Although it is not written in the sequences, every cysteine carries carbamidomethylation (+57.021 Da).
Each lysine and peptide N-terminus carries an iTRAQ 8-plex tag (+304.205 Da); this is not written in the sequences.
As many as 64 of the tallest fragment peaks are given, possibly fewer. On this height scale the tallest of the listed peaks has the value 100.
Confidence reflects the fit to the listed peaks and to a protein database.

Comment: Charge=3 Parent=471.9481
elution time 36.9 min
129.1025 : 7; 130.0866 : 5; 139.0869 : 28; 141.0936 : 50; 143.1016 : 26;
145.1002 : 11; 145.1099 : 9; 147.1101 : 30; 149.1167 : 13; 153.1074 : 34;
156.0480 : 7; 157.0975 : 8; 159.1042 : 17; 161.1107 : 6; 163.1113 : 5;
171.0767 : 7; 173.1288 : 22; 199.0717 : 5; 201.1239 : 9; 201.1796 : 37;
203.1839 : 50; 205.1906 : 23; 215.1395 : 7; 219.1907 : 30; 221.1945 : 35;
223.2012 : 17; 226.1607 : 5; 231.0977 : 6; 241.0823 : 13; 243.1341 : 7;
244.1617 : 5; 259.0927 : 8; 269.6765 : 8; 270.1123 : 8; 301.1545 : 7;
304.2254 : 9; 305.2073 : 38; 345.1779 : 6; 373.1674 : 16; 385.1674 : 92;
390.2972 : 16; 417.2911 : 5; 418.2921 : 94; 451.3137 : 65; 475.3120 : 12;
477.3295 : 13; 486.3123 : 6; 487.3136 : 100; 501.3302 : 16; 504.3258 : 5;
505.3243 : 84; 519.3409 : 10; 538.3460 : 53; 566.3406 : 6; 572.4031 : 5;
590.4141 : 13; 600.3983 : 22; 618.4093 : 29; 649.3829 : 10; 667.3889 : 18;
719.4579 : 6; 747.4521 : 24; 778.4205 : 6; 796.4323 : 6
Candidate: LSLEESK [likely, 80%]; else LSIEESK [long shot, 15%]
I/L variants: identical fragment masses.
Precursor neutral mass: 1412.822 Da
Explained peaks for the leading candidate: 487.3136 = b(2)-18, 418.2921 = b(1), 505.3243 = b(2), 451.3137 = y(1), 538.3460 = y(2), 618.4093 = b(3), 747.4521 = b(4), 173.1288 = internal SL-28, 600.3983 = b(3)-18, 667.3889 = y(3), 390.2972 = a(1), 590.4141 = a(3), 241.0823 = internal EE-18, 477.3295 = a(2), 649.3829 = y(3)-18, 201.1239 = internal SL, 269.6765 = y(2)^2+, 259.0927 = internal EE, 215.1395 = internal LE-28, 243.1341 = internal LE, 778.4205 = y(4)-18, 719.4579 = a(4), 796.4323 = y(4), 231.0977 = internal EE-28, 226.1607 = y(1)^2+

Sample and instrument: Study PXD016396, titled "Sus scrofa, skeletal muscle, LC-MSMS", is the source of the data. Origin (species): Sus scrofa domesticus. Sample details: run type: fraction series; strain: Duroc x Landrace x Large White crossbred; material: longissimus dorsi skeletal muscle; multiplexed diets: control (1.31% lysine), lysine deficiency (0.83% lysine), lysine rescue, pooled reference; fraction: 8. Proteolysis was carried out with trypsin. Instrument and fragmentation method: Orbitrap Fusion, HCD.